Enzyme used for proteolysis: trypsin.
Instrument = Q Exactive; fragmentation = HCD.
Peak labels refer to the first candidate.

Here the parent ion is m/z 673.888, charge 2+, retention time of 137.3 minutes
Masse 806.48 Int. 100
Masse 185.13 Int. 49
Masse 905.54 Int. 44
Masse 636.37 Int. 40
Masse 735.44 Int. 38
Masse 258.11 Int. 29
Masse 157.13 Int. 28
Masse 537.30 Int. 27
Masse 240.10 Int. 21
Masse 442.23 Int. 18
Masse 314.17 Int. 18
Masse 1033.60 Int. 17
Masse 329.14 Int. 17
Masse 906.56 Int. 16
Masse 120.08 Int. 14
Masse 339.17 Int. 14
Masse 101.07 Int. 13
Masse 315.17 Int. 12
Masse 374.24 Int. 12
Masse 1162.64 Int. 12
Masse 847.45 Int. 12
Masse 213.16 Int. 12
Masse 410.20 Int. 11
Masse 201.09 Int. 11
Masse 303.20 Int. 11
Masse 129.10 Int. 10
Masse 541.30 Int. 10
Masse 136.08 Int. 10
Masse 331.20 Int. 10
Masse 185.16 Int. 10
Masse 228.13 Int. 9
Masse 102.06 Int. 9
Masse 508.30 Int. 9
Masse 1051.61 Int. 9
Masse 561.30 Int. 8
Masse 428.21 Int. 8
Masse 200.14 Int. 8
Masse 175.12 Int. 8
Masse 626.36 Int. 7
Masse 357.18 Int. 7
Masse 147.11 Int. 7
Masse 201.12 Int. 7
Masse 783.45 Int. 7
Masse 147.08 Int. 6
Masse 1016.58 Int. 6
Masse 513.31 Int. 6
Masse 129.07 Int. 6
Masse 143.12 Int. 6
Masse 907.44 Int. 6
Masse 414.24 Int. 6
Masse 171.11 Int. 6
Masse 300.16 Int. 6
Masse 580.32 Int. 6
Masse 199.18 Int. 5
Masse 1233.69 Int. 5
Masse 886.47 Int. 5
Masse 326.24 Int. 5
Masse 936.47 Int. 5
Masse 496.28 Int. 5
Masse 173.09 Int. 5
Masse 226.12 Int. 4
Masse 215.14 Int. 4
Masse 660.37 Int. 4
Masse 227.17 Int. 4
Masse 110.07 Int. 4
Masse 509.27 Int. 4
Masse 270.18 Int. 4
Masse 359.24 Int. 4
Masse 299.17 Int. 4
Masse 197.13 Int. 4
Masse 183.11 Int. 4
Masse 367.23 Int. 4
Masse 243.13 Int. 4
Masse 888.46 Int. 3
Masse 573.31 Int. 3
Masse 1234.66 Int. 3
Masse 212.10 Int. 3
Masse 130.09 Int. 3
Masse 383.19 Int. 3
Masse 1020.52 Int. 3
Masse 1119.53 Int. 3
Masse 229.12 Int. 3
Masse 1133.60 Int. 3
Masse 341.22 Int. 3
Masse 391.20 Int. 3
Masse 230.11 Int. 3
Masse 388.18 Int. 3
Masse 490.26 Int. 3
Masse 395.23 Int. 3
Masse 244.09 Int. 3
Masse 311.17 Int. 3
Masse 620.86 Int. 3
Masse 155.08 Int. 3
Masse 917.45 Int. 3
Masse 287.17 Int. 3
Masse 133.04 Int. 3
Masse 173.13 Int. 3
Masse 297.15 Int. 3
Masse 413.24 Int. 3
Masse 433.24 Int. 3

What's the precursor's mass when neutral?
Computed: 1345.761 Da. Method: (m/z − 1.00728) × 2.

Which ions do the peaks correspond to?
101.07 immonium Q; 102.06 immonium E; 129.07 int. AG; 129.10 y1-H2O+; 130.09 y1-NH3+; 136.08 immonium Y; 143.12 int. VA-CO; 147.11 y1+; 157.13 a2+; 171.11 int. VA; 173.09 int. AE-CO; 185.13 b2+; 200.14 int. QV-CO; 201.09 int. AE; 228.13 int. QV; 230.11 int. EQ-CO; 240.10 int. EQ-H2O; 258.11 int. EQ; 270.18 int. VAV; 299.17 int. QVA; 303.20 y3+; 314.17 b3+; 329.14 int. AEQ; 339.17 int. EQV-H2O; 357.18 int. EQV; 374.24 y4+; 391.20 int. VYAG; 395.23 y8-NH3++; 414.24 a4+; 428.21 int. AEQV; 433.24 int. AVVY; 442.23 b4+; 537.30 y5+; 541.30 b5+; 573.31 y11-NH3++; 636.37 y6+; 735.44 y7+; 806.48 y8+; 905.54 y9+; 1016.58 y10-NH3+; 1033.60 y10+; 1162.64 y11+; 1233.69 y12+

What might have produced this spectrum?
LAEQVAVVYAGVK
Confidence: 99%
Not ruled out: -

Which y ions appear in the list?
y1, y3, y4, y5, y6, y7, y8, y9, y10, y11 and y12.

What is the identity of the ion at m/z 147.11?
m/z: 147.11 | Ion: y1+ | Description: the last residue (K), charge 1+

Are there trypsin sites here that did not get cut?
No.